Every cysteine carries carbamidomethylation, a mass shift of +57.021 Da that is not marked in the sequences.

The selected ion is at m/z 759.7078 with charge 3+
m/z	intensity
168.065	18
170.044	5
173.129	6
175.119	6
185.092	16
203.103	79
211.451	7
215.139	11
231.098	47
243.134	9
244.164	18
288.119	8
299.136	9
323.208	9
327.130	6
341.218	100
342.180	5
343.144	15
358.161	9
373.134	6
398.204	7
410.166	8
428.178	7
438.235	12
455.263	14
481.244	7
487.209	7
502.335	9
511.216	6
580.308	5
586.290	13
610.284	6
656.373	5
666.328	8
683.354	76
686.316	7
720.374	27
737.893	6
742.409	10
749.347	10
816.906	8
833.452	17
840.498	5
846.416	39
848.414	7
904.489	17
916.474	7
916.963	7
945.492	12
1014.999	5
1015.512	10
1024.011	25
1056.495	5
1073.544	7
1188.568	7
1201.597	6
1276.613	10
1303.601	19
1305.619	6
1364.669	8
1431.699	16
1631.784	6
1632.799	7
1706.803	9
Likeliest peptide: TEGGTTVTVKDDQVYPMNPPK
Posterior probability: 99%
Molecular formula: C98H157N25O35S
Monoisotopic mass: 2276.0995 Da
Matched intensity: 62%
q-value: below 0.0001
Source protein: Myosin-1 (Myh1, Q5SX40)
Species: Mus musculus
Precursor neutral mass: 2276.102 Da
Marked peaks: 341.218 y3; 203.103 a2; 683.354 y6; 231.098 b2; 846.416 b9; 1024.011 y19++; 1303.601 y11; 244.164 y2; 1431.699 b14; 343.144 int(PMN); 455.263 y4; 945.492 y8; 438.235 y4-NH3; 1015.512 y19-NH3++; 323.208 y3-H2O; 288.119 b3; 666.328 y6-NH3; 1632.799 y14 iso1; 1073.544 y9; 1188.568 y10; 916.474 y16++; 428.178 b5-H2O; 1631.784 y14; 327.130 b4-H2O; 342.180 y6++; 1014.999 y19-H2O++
Probably co-isolated: IEDEQALGM(ox)QLQK, charge 2, m/z 759.88; its peaks: 243.134 b2; 358.161 b3; 720.374 y6; 833.452 y7; 904.489 y8; 1276.613 y11

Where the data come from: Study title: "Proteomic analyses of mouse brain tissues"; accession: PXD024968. Material from Mus musculus was analysed. The study examines brain proteome changes in a creatine transporter (Slc6a8) knockout mouse model of creatine transporter deficiency and the effect of intranasal dodecyl creatine ester treatment. Label-free proteomics was done on cortex, hippocampus, cerebellum, brain stem and muscle from wild-type, vehicle-treated knockout and treated knockout mice (8 per group). This run set holds vehicle-treated knockout and wild-type mice. Digestion was done with trypsin. The peptide ions were fragmented by HCD; the mass spectrometer was Q Exactive HF.